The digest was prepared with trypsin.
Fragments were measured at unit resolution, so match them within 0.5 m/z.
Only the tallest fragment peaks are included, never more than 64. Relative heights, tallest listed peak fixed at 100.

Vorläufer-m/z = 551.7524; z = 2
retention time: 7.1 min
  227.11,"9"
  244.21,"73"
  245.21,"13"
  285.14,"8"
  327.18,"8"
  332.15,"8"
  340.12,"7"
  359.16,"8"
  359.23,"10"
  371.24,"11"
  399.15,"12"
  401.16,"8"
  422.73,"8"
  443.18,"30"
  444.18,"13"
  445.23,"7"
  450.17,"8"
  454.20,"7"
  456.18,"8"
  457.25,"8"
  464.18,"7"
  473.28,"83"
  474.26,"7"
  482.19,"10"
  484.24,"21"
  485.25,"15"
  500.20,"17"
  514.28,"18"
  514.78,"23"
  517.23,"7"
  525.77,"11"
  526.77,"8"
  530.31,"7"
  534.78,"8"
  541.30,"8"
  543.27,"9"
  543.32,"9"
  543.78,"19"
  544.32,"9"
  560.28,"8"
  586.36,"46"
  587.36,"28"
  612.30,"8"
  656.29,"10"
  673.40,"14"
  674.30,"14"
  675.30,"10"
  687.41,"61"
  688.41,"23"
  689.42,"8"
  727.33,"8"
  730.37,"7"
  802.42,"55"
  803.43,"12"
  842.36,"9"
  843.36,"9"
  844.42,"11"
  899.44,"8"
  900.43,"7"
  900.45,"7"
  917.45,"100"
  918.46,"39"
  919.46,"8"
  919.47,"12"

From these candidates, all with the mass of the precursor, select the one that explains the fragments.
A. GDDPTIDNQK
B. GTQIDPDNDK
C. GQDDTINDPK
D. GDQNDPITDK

C
b and y ions matched in the spectrum: 1 for A, 3 for B, 8 for C and 3 for D.

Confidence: firm
Fragment ions: 244.21 = y2, 359.23 = y3, 399.15 = b4-NH3, 456.18 = y4-NH3, 473.28 = y4, 474.26 = y4 isotope, 500.20 = b5-NH3, 517.23 = b5, 586.36 = y5, 612.30 = b6-H2O, 687.41 = y6, 688.41 = y6 isotope, 727.33 = b7-NH3, 802.42 = y7, 803.43 = y7 isotope, 842.36 = b8-NH3, 899.44 = y8-H2O, 917.45 = y8, 918.46 = y8 isotope